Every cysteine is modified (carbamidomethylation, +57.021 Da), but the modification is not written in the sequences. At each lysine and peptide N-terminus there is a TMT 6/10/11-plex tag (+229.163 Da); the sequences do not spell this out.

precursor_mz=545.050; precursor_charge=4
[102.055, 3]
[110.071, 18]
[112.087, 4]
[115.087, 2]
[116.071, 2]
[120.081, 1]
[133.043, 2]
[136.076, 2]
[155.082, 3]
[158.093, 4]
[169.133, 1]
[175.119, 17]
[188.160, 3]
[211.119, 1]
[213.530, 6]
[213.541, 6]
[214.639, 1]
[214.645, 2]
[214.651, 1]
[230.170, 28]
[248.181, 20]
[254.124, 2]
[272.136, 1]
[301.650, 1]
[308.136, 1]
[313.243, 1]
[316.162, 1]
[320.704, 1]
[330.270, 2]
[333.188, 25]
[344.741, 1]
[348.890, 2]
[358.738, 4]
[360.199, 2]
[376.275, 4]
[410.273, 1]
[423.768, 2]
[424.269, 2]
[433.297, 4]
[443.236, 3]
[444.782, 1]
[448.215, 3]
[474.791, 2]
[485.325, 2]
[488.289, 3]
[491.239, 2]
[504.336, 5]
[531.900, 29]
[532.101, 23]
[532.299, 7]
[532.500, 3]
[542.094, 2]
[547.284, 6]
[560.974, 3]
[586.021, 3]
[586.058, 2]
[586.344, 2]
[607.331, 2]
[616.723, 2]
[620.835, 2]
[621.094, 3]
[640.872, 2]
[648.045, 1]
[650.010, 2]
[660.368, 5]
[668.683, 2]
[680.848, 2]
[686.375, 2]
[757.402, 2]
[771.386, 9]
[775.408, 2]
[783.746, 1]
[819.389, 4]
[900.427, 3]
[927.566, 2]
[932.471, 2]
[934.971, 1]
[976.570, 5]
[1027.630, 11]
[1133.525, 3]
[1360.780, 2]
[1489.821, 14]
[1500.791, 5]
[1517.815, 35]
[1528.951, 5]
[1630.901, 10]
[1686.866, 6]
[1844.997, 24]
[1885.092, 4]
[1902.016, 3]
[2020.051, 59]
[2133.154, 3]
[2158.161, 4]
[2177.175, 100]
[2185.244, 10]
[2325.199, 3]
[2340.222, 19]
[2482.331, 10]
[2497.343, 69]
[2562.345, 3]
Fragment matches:
102.06 → E immonium
112.09 → R-NH3 immonium
133.04 → C(cam) immonium
158.09 → y1-NH3+
175.12 → y1+
230.17 → cleaved tag
316.16 → y3-NH3+
333.19 → y3+
348.89 → b5+++
358.74 → b2++
444.78 → b4++
448.22 → y4+
547.28 → y5+
660.37 → y6+
686.38 → b8-NH3++
1027.63 → b5-NH3+
1133.53 → y10+
1489.82 → a9+
1500.79 → b9-NH3+
1517.82 → b9+
1630.90 → b10+
1845.00 → b12+
1902.02 → b13+
2177.18 → precursor+
Peptide: KETARPSCEIVDGTR [very high, 99%]
Calculated mass: 2176.1676 Da
Share of listed intensity explained: 42%
Bond coverage: 9 of 14
From protein: Golgi-specific brefeldin A-resistance guanine nucleotide exchange factor 1 (GBF1, Q92538)
Location: 607-621
Observed mass: 2176.171 Da
Residues the ladder does not order: K1-E2, T3-A4, P6-E9

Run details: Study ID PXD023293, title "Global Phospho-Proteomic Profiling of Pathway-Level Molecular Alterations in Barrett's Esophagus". The sample was obtained from Homo sapiens. Sample details: material: esophageal biopsy; multiplexed: Barrett's esophagus, paired adjacent normal and non-Barrett's control biopsies. The protease used was trypsin. Mass spectrometer: Q Exactive HF-X. Fragment peaks have been charge-reduced to 1+ wherever their charge could be determined.